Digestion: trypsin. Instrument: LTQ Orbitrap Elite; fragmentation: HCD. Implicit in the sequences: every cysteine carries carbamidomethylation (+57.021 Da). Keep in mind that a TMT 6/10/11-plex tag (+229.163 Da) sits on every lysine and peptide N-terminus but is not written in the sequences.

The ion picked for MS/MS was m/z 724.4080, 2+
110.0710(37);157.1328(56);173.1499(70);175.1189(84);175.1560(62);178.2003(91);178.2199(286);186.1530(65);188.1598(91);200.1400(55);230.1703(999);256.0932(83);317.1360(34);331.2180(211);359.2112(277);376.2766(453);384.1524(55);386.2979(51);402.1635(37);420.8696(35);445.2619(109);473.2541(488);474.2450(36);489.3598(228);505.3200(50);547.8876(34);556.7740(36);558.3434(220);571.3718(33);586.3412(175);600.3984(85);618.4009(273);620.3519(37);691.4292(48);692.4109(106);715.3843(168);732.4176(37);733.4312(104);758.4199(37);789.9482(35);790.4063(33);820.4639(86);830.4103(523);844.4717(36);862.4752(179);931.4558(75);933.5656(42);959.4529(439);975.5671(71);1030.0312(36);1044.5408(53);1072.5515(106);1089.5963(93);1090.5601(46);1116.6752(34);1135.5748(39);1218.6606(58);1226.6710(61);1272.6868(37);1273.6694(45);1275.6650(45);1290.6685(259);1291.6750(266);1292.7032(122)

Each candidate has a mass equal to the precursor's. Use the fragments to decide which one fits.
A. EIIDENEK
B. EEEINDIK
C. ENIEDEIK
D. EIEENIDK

Which one? C, ENIEDEIK. Matching b and y ions: 5 for A, 6 for B, 13 for C and 4 for D.

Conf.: 99%
Fragment ions:
376.2766: y1+
489.3598: y2+
618.4009: y3+
733.4312: y4+
862.4752: y5+
975.5671: y6+
1089.5963: y7+
359.2112: b1+
473.2541: b2+
586.3412: b3+
715.3843: b4+
830.4103: b5+
959.4529: b6+
600.3984: y3-H2O+
844.4717: y5-H2O+
331.2180: a1+
445.2619: a2+
558.3434: a3+
931.4558: a6+
230.1703: intact tag